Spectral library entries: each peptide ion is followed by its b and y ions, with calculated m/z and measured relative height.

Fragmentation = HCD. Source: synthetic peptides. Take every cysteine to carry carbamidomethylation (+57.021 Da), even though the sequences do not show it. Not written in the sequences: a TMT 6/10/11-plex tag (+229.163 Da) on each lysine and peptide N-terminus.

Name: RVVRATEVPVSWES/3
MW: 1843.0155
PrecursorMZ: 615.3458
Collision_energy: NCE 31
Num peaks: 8
106.05 91 y1
521.32 182 b7 2+
570.86 272 b8 2+
619.38 91 b9 2+
668.92 545 b10 2+
712.43 999 b11 2+
805.47 726 b12 2+
869.99 91 b13 2+

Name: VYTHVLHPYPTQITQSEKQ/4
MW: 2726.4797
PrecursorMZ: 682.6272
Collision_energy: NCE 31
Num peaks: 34
147.08 197 y1
329.24 62 b1
360.71 37 y4 2+
365.71 123 b4 2+
415.24 123 b5 2+
424.74 25 y5 2+
447.25 74 b9 3+
471.78 74 b6 2+
475.26 37 y6 2+
492.30 37 b2
504.33 703 y2
513.28 123 b11 3+
540.31 382 b7 2+
555.97 62 b12 3+
588.84 86 b8 2+
593.35 74 b3
627.35 86 b14 3+
633.38 370 y3
670.37 641 b9 2+
718.90 25 b10 2+
720.41 999 y4
730.41 123 b4
769.42 185 b11 2+
824.94 382 y12 2+
829.48 160 b5
833.45 617 b12 2+
848.47 345 y5
889.99 123 b13 2+
940.52 25 b14 2+
942.56 210 b6
949.52 234 y6
1062.60 25 y7
1079.62 160 b7
1339.74 25 b9

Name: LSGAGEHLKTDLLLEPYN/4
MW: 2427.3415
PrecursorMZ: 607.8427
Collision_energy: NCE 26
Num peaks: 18
133.06 280 y1
296.12 40 y2
393.18 190 y3
441.24 10 b7 2+
497.78 10 b8 2+
523.30 50 b11 3+
560.99 160 b12 3+
598.69 450 b13 3+
636.38 330 b14 3+
676.41 20 b9 2+
679.40 999 b15 3+
711.75 250 b16 3+
766.10 40 b17 3+
784.45 10 b11 2+
840.99 20 b12 2+
897.53 50 b13 2+
954.07 20 b14 2+
1018.59 50 b15 2+